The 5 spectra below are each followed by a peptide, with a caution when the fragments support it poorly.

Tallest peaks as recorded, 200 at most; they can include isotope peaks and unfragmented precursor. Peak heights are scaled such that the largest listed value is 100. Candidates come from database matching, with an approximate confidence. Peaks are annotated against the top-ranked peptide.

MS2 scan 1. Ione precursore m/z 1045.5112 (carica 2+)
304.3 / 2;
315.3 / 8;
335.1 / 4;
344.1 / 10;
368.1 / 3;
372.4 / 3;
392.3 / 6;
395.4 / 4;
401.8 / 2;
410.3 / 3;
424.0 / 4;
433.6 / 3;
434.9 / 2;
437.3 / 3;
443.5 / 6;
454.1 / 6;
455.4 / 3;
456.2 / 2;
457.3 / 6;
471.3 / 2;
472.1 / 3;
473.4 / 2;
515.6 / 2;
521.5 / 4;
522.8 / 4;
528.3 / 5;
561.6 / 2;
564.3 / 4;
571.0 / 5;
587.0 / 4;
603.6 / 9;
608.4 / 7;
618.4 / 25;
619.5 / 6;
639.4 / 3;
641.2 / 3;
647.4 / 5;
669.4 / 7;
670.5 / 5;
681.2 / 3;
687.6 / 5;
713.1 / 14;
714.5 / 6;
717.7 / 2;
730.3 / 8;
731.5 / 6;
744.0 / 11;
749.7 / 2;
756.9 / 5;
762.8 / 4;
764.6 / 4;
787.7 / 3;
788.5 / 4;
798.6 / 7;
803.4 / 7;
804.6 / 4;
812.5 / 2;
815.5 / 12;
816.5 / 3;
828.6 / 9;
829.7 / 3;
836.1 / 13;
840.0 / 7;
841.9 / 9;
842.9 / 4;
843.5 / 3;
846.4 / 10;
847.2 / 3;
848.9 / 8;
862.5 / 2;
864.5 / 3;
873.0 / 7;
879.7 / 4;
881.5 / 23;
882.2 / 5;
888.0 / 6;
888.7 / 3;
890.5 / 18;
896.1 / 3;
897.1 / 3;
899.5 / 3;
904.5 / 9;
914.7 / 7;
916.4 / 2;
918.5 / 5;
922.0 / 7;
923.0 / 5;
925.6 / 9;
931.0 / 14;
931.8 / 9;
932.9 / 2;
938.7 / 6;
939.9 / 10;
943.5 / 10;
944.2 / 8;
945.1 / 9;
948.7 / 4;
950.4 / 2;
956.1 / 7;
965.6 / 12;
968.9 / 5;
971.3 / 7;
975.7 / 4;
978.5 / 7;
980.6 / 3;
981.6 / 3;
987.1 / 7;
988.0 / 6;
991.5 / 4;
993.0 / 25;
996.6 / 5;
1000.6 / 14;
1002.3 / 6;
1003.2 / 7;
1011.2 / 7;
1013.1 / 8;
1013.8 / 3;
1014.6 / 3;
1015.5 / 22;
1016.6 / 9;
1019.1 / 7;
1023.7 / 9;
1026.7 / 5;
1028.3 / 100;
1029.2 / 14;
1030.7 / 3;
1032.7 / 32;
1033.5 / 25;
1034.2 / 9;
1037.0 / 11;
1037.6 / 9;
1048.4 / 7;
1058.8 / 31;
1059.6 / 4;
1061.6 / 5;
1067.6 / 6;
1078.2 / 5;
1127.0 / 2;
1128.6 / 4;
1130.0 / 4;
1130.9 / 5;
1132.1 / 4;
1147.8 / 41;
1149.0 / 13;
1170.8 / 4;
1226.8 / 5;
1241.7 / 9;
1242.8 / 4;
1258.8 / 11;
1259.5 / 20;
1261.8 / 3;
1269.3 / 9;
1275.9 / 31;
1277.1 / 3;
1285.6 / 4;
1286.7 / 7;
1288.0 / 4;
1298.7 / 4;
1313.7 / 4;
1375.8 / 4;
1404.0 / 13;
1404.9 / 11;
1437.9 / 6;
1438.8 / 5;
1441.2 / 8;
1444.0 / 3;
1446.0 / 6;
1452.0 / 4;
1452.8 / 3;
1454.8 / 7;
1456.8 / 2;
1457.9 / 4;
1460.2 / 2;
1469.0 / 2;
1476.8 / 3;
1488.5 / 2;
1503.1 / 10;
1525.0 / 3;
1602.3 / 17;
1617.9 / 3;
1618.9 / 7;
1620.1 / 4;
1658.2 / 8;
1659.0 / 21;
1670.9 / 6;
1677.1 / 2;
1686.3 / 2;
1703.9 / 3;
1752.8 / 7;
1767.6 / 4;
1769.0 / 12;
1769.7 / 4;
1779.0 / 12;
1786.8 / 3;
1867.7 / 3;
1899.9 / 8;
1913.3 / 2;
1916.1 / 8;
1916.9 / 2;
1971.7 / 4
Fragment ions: 304.3 y2 | 433.6 y3 | 561.6 y4 | 618.4 y5 | 1032.7 y8 | 1147.8 y9 | 1275.9 y10 | 1404.0 y11 | 1618.9 y13 | 1779.0 y14 | 939.9 y15²⁺ | 687.6 b6 | 815.5 b7 | 943.5 b8 | 1058.8 b9 | 1286.7 b11 | 1916.1 b16 | 798.6 b7-NH3 | 925.6 b8-H2O | 1454.8 b12-H2O | 1769.0 b15-H2O | 1258.8 y10-NH3 or a11 | 1037.0 prec-H2O²⁺ | 619.5 y5+i | 816.5 b7+i | 1059.6 b9+i | 1149.0 y9+i | 1277.1 y10+i | 1404.9 y11+i
Call: VIVC(cam)NTKQDNNWGKEER
Reliability: 99%
Also possible: -
PTMs: carbamidomethylation on C4; Error: +3.2 ppm

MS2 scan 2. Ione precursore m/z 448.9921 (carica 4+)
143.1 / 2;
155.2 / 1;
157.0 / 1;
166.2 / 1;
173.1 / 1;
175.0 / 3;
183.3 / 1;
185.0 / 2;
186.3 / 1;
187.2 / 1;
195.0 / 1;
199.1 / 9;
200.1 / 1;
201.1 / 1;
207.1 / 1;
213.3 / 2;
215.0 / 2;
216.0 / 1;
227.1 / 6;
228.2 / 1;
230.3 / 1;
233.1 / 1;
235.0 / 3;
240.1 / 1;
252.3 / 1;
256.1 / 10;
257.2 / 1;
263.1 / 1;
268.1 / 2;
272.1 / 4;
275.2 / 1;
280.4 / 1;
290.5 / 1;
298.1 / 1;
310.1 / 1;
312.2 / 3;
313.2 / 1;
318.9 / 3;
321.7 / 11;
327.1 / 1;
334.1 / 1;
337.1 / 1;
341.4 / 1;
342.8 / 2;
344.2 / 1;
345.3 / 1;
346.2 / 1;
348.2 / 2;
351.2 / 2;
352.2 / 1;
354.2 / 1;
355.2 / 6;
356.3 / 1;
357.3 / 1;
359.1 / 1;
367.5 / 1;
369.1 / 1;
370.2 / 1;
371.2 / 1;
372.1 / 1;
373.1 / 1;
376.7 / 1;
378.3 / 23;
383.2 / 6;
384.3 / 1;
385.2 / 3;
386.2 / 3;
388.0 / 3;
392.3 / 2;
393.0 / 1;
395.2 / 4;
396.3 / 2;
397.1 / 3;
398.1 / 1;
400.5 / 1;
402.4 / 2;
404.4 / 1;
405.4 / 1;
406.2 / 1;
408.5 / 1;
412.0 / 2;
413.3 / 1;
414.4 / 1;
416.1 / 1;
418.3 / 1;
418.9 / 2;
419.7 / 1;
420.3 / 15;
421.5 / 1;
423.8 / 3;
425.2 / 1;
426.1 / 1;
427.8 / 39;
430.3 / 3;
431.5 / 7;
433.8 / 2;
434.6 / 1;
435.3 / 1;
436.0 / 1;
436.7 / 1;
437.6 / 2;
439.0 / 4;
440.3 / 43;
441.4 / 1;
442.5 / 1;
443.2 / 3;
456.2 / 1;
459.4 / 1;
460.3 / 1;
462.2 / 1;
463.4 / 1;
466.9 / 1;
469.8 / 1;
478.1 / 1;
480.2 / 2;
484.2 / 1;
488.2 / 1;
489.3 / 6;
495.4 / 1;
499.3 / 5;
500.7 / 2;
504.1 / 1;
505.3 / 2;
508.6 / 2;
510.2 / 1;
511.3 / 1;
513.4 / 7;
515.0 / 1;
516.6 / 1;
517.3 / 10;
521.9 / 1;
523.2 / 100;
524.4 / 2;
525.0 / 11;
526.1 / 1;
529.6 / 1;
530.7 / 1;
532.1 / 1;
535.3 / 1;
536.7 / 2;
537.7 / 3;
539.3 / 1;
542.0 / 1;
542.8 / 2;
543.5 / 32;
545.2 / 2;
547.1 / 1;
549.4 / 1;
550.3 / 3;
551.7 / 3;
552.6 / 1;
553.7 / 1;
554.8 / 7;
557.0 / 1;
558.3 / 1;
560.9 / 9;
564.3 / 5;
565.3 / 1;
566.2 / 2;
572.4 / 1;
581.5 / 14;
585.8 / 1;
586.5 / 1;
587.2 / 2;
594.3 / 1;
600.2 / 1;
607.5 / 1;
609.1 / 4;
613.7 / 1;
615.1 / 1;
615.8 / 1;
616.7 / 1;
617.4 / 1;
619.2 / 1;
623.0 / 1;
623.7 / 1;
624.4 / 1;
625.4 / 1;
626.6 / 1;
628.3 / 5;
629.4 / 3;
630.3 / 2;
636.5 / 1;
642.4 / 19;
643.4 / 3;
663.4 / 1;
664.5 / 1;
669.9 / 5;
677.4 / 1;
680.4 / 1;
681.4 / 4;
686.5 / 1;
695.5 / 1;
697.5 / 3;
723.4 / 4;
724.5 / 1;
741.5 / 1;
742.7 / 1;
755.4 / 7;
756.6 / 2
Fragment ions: none made
Call: unidentified

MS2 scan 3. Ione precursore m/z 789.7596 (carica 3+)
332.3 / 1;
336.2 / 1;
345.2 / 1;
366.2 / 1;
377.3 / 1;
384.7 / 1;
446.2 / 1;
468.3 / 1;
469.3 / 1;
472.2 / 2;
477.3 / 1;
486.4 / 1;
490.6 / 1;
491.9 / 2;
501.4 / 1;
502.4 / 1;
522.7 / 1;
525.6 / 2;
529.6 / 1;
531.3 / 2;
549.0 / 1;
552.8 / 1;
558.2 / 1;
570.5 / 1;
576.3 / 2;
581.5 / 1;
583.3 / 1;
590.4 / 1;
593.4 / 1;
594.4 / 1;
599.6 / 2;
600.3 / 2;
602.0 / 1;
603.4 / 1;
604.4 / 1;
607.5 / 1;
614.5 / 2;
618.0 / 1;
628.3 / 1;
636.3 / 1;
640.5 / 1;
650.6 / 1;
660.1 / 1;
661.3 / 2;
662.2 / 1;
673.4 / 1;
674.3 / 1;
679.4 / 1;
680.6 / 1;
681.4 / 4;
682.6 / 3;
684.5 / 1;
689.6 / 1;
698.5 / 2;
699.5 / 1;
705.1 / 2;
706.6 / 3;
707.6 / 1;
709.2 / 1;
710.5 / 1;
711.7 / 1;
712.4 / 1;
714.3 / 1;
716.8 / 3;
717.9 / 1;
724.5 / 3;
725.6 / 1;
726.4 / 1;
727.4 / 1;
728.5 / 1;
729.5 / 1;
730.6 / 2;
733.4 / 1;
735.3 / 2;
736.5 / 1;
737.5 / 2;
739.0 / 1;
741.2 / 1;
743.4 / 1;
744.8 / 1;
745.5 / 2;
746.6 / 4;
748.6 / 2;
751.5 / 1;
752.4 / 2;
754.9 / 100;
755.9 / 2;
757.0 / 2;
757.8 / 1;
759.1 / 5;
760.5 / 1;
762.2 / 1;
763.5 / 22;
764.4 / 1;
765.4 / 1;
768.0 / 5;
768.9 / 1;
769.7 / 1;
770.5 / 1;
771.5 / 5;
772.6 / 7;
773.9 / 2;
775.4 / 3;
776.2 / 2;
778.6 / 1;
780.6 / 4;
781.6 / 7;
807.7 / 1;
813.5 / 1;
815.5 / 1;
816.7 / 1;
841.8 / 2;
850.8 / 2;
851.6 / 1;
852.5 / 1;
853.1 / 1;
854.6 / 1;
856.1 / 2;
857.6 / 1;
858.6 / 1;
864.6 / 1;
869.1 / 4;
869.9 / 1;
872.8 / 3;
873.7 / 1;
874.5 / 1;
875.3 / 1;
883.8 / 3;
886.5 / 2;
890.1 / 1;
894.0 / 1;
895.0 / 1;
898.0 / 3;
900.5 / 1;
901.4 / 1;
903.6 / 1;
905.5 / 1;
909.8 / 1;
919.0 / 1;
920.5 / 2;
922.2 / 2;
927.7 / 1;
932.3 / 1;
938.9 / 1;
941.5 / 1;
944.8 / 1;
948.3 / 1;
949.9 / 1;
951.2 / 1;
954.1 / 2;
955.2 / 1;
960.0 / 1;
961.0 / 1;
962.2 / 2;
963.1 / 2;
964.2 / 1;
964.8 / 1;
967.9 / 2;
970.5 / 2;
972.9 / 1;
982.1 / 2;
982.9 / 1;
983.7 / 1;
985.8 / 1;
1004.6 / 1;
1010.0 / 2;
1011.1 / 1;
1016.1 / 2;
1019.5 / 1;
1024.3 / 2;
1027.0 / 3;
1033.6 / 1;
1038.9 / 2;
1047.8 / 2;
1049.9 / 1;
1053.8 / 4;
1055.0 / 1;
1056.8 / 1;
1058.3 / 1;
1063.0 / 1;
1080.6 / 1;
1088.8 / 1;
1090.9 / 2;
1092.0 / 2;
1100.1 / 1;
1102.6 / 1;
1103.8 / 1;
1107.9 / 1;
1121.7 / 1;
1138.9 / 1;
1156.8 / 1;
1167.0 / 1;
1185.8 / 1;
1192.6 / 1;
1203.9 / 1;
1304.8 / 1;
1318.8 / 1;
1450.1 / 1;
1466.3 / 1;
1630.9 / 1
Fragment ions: 745.5 y6 | 772.6 y13²⁺ | 856.1 y14²⁺ | 754.9 b13²⁺ | 706.6 b13-H3PO4²⁺ | 869.1 b16-H3PO4²⁺
Call: ISKNVDS(ph)LIQM(ox)ALLLVEEKK
Reliability: 80%
Also possible: IS(ph)KNVDSLIQM(ox)ALLLVEEKK - 15%
The peaks do not settle the modification site.

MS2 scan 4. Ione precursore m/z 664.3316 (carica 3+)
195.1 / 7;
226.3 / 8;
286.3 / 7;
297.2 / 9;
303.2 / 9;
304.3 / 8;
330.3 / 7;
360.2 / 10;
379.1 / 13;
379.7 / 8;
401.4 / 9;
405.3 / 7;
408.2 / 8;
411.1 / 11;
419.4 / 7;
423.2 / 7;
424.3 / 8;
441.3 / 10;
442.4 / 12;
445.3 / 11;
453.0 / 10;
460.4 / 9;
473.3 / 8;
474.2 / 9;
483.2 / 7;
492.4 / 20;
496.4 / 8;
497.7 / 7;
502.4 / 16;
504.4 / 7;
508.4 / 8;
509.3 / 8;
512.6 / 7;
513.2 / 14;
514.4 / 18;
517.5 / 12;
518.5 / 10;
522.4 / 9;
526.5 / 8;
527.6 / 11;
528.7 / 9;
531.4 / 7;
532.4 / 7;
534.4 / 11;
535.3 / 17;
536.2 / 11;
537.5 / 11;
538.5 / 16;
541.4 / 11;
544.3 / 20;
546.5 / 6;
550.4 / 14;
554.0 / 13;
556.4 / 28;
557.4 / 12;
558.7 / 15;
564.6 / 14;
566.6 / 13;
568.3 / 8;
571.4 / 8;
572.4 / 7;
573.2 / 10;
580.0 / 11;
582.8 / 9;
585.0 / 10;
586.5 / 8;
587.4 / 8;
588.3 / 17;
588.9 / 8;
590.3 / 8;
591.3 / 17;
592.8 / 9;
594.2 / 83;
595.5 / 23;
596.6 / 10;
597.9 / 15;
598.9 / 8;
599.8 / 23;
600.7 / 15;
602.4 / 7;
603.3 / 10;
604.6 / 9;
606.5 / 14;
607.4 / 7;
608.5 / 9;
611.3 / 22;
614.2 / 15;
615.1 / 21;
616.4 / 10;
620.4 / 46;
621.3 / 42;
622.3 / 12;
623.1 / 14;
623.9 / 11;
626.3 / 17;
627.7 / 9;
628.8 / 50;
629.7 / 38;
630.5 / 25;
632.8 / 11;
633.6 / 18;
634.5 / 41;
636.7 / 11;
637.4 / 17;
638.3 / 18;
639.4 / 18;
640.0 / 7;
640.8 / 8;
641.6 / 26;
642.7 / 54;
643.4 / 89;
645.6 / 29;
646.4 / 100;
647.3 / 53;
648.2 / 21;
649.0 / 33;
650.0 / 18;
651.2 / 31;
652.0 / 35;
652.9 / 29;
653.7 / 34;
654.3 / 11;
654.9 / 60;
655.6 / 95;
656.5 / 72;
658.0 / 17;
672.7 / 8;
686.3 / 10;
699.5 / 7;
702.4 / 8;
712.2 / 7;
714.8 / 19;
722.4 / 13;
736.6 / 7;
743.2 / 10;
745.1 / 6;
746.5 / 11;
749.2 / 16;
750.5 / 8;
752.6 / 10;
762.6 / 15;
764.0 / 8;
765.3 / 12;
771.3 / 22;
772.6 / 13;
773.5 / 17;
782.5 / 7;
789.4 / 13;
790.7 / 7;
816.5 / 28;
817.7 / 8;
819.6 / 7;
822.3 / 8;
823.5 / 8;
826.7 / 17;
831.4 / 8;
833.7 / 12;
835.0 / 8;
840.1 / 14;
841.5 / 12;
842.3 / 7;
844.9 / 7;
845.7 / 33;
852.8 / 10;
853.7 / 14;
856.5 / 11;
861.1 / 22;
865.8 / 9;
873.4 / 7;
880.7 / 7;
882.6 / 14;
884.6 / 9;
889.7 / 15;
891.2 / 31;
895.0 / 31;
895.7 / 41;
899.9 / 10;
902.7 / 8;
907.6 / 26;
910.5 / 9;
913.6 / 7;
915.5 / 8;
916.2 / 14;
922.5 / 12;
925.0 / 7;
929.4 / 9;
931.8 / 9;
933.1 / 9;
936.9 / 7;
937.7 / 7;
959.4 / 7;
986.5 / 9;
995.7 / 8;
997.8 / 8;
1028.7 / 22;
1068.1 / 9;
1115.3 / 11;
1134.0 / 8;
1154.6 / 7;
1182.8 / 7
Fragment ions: none made
Call: no peptide assigned

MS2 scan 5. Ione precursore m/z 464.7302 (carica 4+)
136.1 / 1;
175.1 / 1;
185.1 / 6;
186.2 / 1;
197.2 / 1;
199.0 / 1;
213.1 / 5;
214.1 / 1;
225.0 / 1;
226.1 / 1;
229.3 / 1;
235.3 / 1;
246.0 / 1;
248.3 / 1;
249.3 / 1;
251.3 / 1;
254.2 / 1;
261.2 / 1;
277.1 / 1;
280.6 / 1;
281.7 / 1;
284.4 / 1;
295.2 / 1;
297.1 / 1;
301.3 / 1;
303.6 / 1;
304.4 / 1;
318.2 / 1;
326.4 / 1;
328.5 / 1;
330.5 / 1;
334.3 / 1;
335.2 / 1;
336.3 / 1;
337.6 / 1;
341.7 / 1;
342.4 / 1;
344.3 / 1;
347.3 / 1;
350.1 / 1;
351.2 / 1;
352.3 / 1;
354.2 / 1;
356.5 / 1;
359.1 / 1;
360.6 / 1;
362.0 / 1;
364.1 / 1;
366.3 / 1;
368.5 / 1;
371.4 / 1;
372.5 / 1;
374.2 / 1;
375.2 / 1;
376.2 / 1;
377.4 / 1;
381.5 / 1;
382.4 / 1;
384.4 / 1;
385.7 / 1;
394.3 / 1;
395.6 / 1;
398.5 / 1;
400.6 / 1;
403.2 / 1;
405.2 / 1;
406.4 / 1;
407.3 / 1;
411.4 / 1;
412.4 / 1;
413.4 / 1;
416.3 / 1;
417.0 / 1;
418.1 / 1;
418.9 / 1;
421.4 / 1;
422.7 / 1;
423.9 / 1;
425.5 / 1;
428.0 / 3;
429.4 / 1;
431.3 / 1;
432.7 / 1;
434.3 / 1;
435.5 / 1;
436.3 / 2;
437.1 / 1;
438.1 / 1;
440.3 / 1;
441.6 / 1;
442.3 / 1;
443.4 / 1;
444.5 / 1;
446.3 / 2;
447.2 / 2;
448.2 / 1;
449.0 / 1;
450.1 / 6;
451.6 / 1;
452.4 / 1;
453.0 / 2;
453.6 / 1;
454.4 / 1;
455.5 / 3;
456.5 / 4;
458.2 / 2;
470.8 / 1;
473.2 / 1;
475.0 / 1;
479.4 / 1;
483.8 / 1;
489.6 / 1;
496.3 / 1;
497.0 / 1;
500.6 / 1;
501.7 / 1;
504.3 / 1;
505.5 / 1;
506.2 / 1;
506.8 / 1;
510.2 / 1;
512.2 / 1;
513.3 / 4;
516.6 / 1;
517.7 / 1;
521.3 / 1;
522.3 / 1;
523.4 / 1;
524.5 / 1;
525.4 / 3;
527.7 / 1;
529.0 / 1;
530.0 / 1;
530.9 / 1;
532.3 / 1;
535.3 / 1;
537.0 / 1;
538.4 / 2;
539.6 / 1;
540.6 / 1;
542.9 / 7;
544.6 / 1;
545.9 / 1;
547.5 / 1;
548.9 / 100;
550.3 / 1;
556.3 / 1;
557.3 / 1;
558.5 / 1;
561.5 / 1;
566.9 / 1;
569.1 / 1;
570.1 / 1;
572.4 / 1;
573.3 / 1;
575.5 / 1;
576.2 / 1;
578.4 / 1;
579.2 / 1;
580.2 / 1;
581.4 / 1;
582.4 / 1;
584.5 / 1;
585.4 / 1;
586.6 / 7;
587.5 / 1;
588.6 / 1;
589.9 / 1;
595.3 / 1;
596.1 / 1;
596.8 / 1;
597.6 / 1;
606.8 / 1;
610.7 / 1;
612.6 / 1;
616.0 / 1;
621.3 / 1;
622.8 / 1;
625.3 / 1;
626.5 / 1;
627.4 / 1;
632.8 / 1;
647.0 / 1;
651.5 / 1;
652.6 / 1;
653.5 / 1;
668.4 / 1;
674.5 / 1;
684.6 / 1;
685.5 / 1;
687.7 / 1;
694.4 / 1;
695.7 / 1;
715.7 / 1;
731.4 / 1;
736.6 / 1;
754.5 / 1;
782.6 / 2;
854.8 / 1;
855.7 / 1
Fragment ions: none made
Call: unassigned

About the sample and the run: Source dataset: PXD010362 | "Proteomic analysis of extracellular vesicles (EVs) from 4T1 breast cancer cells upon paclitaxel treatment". This sample is of Mus musculus origin. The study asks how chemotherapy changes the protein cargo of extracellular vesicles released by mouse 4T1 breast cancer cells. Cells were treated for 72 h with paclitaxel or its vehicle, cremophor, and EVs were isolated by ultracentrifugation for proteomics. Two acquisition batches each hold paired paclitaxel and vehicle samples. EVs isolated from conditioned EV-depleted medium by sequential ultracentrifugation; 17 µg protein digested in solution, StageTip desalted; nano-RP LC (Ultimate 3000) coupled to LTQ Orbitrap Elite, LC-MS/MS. Acquisition instrument: LTQ Orbitrap Elite. Fragment m/z values are accurate only to about 0.5.